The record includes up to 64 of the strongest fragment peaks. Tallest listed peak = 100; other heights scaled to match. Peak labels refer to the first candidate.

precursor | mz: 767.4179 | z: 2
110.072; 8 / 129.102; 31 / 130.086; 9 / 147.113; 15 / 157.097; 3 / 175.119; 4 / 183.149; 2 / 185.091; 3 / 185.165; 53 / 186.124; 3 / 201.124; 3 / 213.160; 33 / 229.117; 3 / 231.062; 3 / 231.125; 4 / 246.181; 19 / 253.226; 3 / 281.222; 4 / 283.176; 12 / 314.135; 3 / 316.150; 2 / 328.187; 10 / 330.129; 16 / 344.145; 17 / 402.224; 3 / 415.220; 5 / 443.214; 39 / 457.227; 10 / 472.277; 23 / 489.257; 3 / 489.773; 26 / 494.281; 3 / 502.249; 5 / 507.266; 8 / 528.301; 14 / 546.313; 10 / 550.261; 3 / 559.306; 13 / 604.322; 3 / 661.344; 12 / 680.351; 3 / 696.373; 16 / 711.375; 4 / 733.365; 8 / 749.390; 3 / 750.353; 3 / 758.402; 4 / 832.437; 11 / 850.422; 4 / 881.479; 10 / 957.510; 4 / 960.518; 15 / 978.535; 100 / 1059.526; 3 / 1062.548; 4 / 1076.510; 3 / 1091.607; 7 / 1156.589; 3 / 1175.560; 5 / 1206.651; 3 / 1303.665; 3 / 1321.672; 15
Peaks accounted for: 147.113: y1 +K; 246.181: y2 +V; 472.277: y4 +PE; 559.306: y5 +S; 696.373: y6 +H; 881.479: y8 +GK; 978.535: y9 +P; 489.773: y9 2+; 1091.607: y10 +L; 546.313: y10 2+; 1206.651: y11 +D; 1321.672: y12 +D; 661.344: y12 2+; 213.160: b2 +LV; 328.187: b3 +D; 443.214: b4 +D; 1062.548: b10; 129.102: y1-H2O; 130.086: y1-NH3; 960.518: y9-H2O; 1303.665: y12-H2O; 957.510: b9-H2O; 185.165: a2; 415.220: a4; 758.402: parent-H2O 2+; 157.097: int SP-CO; 185.091: int SP; 186.124: int GK; 201.124: int DL-CO; 229.117: int DL; 231.062: int DD; 283.176: int PGK; 314.135: int SPE; 330.129: int VDD; 344.145: int DDL; 507.266: int PGKHS; 604.322: int PGKHSP; 110.072: Imm-H
ID: LVDDLPGKHSPEVK (near certain, 99%)
Molecular formula: C68H112N18O22 | Calculated monoisotopic mass: 1532.8199 Da | Precursor error: +0.9 ppm | Backbone bonds with an ion: 10 of 13 | Protein match: glutamate dehydrogenase [NAD(P)(+)] (DPMN_024306, A0A9D4LPJ0) | Location: 70-83 | Protein's organism: Dreissena polymorpha | Observed mass: 1532.821 Da

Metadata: The sample is from Dreissena polymorpha. Digest: trypsin. The experiment used Q Exactive as its mass spectrometer.